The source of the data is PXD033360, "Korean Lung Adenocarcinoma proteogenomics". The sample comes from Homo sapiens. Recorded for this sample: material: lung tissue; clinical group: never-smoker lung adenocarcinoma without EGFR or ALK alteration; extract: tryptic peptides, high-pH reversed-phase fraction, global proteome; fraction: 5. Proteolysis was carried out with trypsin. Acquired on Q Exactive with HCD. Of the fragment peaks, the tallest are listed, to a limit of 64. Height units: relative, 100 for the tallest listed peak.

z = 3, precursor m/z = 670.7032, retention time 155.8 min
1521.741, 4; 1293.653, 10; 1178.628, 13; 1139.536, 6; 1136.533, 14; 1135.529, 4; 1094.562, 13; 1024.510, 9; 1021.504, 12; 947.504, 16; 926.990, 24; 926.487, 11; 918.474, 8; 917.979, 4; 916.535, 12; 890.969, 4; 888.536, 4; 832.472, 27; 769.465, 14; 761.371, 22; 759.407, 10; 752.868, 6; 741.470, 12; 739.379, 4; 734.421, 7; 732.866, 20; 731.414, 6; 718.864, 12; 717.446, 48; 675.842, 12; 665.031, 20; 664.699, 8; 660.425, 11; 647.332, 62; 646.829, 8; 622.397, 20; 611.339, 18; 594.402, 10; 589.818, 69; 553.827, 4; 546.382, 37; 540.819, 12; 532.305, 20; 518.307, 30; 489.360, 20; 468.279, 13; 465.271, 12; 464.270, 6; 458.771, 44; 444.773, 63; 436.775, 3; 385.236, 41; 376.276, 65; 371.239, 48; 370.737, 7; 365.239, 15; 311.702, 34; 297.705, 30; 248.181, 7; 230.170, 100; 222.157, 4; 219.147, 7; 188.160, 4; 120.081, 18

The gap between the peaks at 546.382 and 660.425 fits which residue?
Subtraction gives 114.043, which matches the residue mass of asparagine (N) (114.043).

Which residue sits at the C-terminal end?
Lysine, i.e. K.

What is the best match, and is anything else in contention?
TK(+229.16)YFFFDDGNGLK(+229.16)
Match confidence: probable

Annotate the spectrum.
120.081 Imm-F | 230.170 whole tag | 376.276 y1+ | 385.236 b4++ | 458.771 b5++ | 489.360 y2+ | 532.305 b6++ | 546.382 y3+ | 589.818 b7++ | 647.332 b8++ | 660.425 y4+ | 664.699 p-H2O+++ | 665.031 p-NH3+++ | 675.842 b9++ | 717.446 y5+ | 732.866 b10++ | 752.868 b11-NH3++ | 761.371 b11++ | 769.465 b4+ | 832.472 y6+ | 916.535 b5+ | 947.504 y7+ | 1094.562 y8+ | 1178.628 b7+ | 1293.653 b8+ | 1521.741 b11+